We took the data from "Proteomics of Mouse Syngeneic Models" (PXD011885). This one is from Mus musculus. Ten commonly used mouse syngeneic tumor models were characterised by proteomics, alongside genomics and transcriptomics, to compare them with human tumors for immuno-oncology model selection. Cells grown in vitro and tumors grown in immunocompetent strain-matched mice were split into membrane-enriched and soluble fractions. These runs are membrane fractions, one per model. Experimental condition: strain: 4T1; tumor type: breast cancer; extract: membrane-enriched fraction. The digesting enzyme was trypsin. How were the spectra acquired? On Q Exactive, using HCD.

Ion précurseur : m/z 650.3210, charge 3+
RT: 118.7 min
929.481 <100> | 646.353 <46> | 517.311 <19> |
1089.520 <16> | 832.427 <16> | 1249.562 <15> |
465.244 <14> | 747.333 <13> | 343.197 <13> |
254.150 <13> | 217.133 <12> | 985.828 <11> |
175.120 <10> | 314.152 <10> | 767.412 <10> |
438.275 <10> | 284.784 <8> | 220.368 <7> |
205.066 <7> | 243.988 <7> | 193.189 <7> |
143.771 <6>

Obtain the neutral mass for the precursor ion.
1947.941 Da = 3 × (m/z − 1.00728).

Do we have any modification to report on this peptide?
Yes, the peptide is modified: carbamidomethylation on C8 and carbamidomethylation on C9.

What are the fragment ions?
m/z 175.120: y1 +R
m/z 517.311: y4 +QLT
m/z 646.353: y5 +E
m/z 832.427: y6 +W
m/z 929.481: y7 +P
m/z 465.244: y7++
m/z 1089.520: y8 +C[Carbamidomethyl]
m/z 1249.562: y9 +C[Carbamidomethyl]
m/z 747.333: y11++ +PF
m/z 254.150: b3-H2O
m/z 438.275: b5-H2O
m/z 343.197: internal QLT

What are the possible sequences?
LGTLAPFC[Carbamidomethyl]C[Carbamidomethyl]PWEQLTR (0.99)

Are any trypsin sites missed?
Count: 0.

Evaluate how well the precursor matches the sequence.
m/z (calc) = 650.3185; error = +3.9 ppm.

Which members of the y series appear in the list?
y1, y4, y5, y6, y7, y8, y9 and y11.